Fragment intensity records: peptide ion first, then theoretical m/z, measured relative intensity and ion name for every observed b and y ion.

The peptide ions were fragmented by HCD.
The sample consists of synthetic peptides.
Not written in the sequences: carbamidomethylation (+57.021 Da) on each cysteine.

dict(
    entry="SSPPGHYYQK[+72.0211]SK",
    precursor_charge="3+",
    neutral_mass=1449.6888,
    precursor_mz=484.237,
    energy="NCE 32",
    mz_values=[147.113,175.071,234.145,281.663,434.261,444.727,513.256,541.767,562.320,590.293,609.283,638.820,725.383,726.321,888.446,1017.442,1025.505,1082.526,1179.579,1217.559],
    intensity_values=[49,53,16,1,12,3,16,10,13,75,1,100,20,1,14,1,3,4,5,1],
    annotation=["y1","b2","y2","y4^2","y3","y6^2","y7^2","y8^2","y4","y9^2","b10^2","y10^2","y5","b7","y6","b9","y7","y8","y9","b10"]
)

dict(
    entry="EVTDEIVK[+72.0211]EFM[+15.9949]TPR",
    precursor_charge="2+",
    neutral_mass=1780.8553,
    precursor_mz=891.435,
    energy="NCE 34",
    mz_values=[175.119,229.118,272.172,330.166,373.219,445.193,520.255,574.235,667.323,687.320,796.366,996.482,1095.550,1208.634,1337.677,1553.752],
    intensity_values=[78,42,71,35,32,23,16,39,33,17,77,100,87,30,12,12],
    annotation=["y1","b2","y2","b3","y3","b4","y4","b5","y5","b6","y6","y7","y8","y9","y10","y12"]
)

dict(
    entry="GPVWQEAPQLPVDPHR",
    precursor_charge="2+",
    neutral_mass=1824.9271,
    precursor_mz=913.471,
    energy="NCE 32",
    mz_values=[155.081,175.119,254.150,409.231,440.229,524.258,529.791,568.288,623.326,697.330,720.379,768.367,786.900,833.463,836.434,865.420,884.960,993.479,1058.574,1129.611,1258.654,1386.712,1572.792],
    intensity_values=[43,54,16,100,11,11,2,7,1,4,41,9,1,4,2,5,1,1,66,9,13,9,1],
    annotation=["b2","y1","b3","y3","b4","y4","y9^2","b5","y5","b6","y6","b7","y13^2","y7","y14^2","b8","y15^2","b9","y9","y10","y11","y12","y13"]
)

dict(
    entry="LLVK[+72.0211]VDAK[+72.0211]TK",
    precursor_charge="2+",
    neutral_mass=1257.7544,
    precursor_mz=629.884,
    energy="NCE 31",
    mz_values=[147.113,227.175,248.160,326.244,448.277,467.266,516.800,519.314,526.360,573.342,625.428,634.341,733.409,933.525,1032.594,1145.678],
    intensity_values=[11,100,6,5,5,11,32,15,7,1,1,19,39,32,56,3],
    annotation=["y1","b2","y2","b3","y3","y7^2","y8^2","y4","b4","y9^2","b5","y5","y6","y7","y8","y9"]
)

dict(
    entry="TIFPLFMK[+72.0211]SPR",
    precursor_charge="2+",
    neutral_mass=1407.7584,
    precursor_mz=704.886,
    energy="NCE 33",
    mz_values=[175.119,215.139,272.172,359.204,362.207,419.218,524.286,559.320,597.821,690.360,837.429,950.513,1047.566,1194.634],
    intensity_values=[4,44,4,7,4,2,27,12,11,26,57,28,100,28],
    annotation=["y1","b2","y2","y3","b3","y6^2","y8^2","y4","y9^2","y5","y6","y7","y8","y9"]
)

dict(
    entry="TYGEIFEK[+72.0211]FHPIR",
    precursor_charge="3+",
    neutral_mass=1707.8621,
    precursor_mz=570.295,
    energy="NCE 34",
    mz_values=[175.119,261.661,265.118,288.203,322.140,335.195,385.256,435.253,451.182,499.775,522.315,573.309,629.851,669.383,694.372,722.883,869.499,998.542,1145.610,1258.694],
    intensity_values=[24,2,21,4,13,1,100,8,3,10,51,34,12,46,3,19,45,53,58,7],
    annotation=["y1","y4^2","b2","y2","b3","y5^2","y3","y6^2","b4","y7^2","y4","y8^2","y9^2","y5","y10^2","y11^2","y6","y7","y8","y9"]
)

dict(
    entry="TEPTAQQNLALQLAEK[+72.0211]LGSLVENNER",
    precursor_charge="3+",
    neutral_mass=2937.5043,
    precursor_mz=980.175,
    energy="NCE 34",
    mz_values=[175.119,231.098,304.162,418.204,437.225,500.235,532.247,628.294,661.290,756.352,760.358,870.395,873.442,960.474,983.479,1017.496,1054.516,1130.580,1167.600,1295.659,1330.696,1408.743,1459.739,1479.780,1530.776,1608.823],
    intensity_values=[21,6,3,4,3,3,18,4,32,3,35,3,17,20,8,100,14,38,7,8,10,4,14,2,9,4],
    annotation=["y1","b2","y2","y3","y7^2","b5","y4","b6","y5","b7","y6","b8","y7","y8","b9","y9","b10","y10","b11","b12","y11","b13","y12","b14","y13","b15"]
)

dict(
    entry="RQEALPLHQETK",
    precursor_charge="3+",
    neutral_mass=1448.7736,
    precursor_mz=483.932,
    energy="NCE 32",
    mz_values=[147.113,207.608,248.160,285.167,299.669,321.664,348.195,378.206,414.210,426.732,473.267,483.274,485.247,505.262,537.296,583.314,598.331,601.817,642.321,695.383,755.405,808.468,852.457,945.526],
    intensity_values=[16,1,12,2,1,6,2,2,9,15,4,100,26,6,4,1,29,7,17,1,6,9,12,1],
    annotation=["y1","b3^2","y2","b2","b5^2","y5^2","b6^2","y6^2","b3","y7^2","b8^2","y8^2","b4","y4","b9^2","y10^2","b5","b10^2","y5","b6","y6","b7","y7","b8"]
)

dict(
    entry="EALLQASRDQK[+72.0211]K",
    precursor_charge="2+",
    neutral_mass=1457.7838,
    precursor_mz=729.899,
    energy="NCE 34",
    mz_values=[147.113,201.087,314.171,347.229,516.775,573.317,629.859,713.383,833.448,904.485,984.511,1032.543,1112.569,1145.627,1312.686],
    intensity_values=[43,100,71,36,33,50,26,31,29,83,24,93,28,60,36],
    annotation=["y1","b2","b3","y2","y8^2","y9^2","y10^2","b7","y6","y7","b9","y8","b10","y9","b11"]
)

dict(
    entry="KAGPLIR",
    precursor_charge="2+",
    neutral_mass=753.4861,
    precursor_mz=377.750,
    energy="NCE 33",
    mz_values=[175.119,288.203,401.287],
    intensity_values=[100,15,49],
    annotation=["y1","y2","y3"]
)